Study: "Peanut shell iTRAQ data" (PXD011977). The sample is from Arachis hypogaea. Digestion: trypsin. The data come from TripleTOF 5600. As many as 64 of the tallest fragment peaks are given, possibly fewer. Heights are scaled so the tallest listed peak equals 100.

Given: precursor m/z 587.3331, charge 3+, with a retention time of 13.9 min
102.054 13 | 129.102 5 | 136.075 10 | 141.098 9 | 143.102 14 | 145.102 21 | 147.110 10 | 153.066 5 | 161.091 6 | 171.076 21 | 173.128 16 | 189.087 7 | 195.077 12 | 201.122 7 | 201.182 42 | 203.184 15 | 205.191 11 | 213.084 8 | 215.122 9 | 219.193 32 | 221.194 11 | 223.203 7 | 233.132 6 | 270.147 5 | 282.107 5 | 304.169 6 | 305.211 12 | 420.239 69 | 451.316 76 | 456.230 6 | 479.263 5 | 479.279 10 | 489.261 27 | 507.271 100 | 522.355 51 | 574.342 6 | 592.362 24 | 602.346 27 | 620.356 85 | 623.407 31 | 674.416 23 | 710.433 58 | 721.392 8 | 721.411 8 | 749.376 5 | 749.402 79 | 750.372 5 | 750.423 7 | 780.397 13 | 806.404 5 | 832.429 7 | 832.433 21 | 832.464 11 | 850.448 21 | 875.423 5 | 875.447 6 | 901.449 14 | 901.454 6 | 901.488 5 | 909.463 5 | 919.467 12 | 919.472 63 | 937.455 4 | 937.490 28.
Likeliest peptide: [iTRAQ8plex]-DSLETSISTAK[iTRAQ8plex]
Estimated probability: 0.99
Alternative assignments: n/a
Chemical formula: C61[13C]14H130N18[15N]2O27
Theoretical neutral mass: 1758.9825 Da
Error: -2.8 ppm
Bonds covered: 10 of 10
Order not shown by the fragments: none
Matched peaks:
m/z 102.054: imm(E)
m/z 161.091: TS-CO internal
m/z 171.076: TS-H2O internal
m/z 173.128: SL-CO internal
m/z 189.087: TS internal
m/z 201.122: SL internal
m/z 305.211: tag ion
m/z 420.239: b1
m/z 451.316: y1
m/z 479.279: a2
m/z 489.261: b2-H2O
m/z 507.271: b2
m/z 522.355: y2
m/z 592.362: a3
m/z 602.346: b3-H2O
m/z 620.356: b3
m/z 623.407: y3
m/z 710.433: y4
m/z 749.402: b4
m/z 832.433: b5-H2O
m/z 850.448: b5
m/z 919.467: b6-H2O
m/z 937.490: b6